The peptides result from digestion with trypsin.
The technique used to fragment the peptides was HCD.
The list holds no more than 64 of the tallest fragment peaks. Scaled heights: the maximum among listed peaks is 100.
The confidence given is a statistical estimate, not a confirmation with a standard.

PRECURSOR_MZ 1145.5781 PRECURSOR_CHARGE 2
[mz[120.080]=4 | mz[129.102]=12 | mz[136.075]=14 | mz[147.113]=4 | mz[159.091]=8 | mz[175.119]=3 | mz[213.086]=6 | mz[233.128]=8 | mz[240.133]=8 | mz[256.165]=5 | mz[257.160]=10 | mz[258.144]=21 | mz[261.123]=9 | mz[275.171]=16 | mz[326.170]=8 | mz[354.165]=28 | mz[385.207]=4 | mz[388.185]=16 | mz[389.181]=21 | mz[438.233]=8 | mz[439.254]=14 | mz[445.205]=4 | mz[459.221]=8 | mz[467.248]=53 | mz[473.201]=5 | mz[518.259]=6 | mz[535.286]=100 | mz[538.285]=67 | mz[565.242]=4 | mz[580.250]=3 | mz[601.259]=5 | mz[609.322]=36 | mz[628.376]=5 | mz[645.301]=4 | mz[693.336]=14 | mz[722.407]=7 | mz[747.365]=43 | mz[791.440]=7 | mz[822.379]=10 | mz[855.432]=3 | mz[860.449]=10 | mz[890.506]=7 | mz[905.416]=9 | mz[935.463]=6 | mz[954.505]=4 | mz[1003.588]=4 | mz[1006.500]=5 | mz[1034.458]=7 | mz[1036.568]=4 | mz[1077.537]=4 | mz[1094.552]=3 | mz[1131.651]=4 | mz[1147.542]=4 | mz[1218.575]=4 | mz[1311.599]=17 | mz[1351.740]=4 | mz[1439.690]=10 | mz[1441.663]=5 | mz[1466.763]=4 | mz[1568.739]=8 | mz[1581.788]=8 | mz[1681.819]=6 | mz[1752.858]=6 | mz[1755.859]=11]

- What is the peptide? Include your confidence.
  (pyro)-QEILAALEKGC(cam)SFLPDPYQK [99%]

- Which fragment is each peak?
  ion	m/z
y1+	147.113
y2+	275.171
y3+	438.233
y4+	535.286
y6+	747.365
y7+	860.449
y9+	1094.552
y11+	1311.599
y12+	1439.690
y13+	1568.739
y14+	1681.819
y15+	1752.858
b3+	354.165
b4+	467.248
b5+	538.285
b6+	609.322
b7+	722.407
b10+	1036.568
b16+	1755.859
y1-H2O+	129.102
y2-H2O+	257.160
y2-NH3+	258.144
y4-NH3+	518.259
a2+	213.086
a3+	326.170
a4+	439.254
internal-PY-CO	233.128
internal-LAA	256.165
internal-PY	261.123
internal-AALE	385.207
internal-PYQ	389.181
internal-PDPY	473.201
internal-PDPYQ	601.259
immonium F	120.080
immonium Y	136.075

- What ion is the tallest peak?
  The peak at m/z 535.286 comes from y4+, that is, the last 4 residues (PYQK), charge 1+.

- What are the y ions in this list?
  y1, y2, y3, y4, y6, y7, y9, y11, y12, y13, y14 and y15.

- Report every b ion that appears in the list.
  b3, b4, b5, b6, b7, b10 and b16.